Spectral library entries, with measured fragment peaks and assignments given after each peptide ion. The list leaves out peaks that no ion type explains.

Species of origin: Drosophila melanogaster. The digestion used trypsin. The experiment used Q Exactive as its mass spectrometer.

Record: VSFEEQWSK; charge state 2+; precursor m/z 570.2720
101.071 9 imm. Q
120.081 100 imm. F
129.102 32 y1-H2O
130.086 16 y1-NH3
147.112 26 y1
159.113 36 a2
187.108 31 b2
234.144 13 y2
249.123 14 internal-FE-CO
277.118 12 internal-FE
420.225 20 y3
548.285 9 y4
677.327 40 y5
806.366 55 y6
953.435 49 y7
1040.463 42 y8
Confidence: 99%

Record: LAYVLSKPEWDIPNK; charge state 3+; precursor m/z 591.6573
129.102 57 y1-H2O
136.076 100 imm. Y
147.113 9 y1
157.134 35 a2
185.129 24 b2
201.123 6 internal-LS
207.113 5 internal-AY-CO
212.103 8 internal-PN
216.134 28 internal-SK
227.103 6 internal-PE
235.109 8 internal-AY
235.144 37 internal-YV-CO
261.155 8 y2
263.139 15 internal-YV
341.182 6 y3-NH3
348.192 12 b3
358.209 62 y3
471.292 13 y4
528.209 17 internal-PEWD
641.294 12 internal-PEWDI
663.857 23 y11^2
713.386 19 y12^2
794.929 9 y13^2
998.492 72 y8
1213.609 25 y10
Confidence: 99%

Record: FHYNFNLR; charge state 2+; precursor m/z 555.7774
110.071 41 imm. H
120.081 15 imm. F
136.076 15 imm. Y
175.119 12 y1
257.139 22 a2
273.135 5 internal-HY-CO
285.134 74 b2
288.201 6 y2
301.130 5 internal-HY
385.217 3 y3-NH3
448.196 8 b3
473.731 3 y7-NH3^2
482.245 20 y7^2
549.314 3 y4
663.357 35 y5
826.421 100 y6
Confidence: 99%

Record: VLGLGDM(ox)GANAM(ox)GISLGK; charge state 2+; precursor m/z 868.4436
129.102 31 y1-H2O
147.113 28 y1
185.165 43 a2
204.134 64 y2
213.159 34 b2
270.181 78 b3
404.250 100 y4
574.356 17 y6
792.430 14 y8
906.469 30 y9
1034.523 48 y11
1353.602 23 y14
1523.720 25 y16
Confidence: 99%

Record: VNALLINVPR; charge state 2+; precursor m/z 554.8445
175.119 27 y1
197.093 7 b2-NH3
214.118 53 b2
255.145 14 y2-NH3
272.171 23 y2
285.156 55 b3
299.171 16 internal-NAL
485.281 23 y4
598.365 79 y5
711.453 100 y6
824.533 34 y7
895.572 50 y8
Confidence: 99%

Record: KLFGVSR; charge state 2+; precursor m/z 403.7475
112.087 5 imm. R-NH3
120.081 20 imm. F
158.092 10 y1-NH3
175.119 53 y1
225.158 6 b2-NH3
418.239 28 y4
565.308 100 y5
678.393 43 y6
Confidence: 98%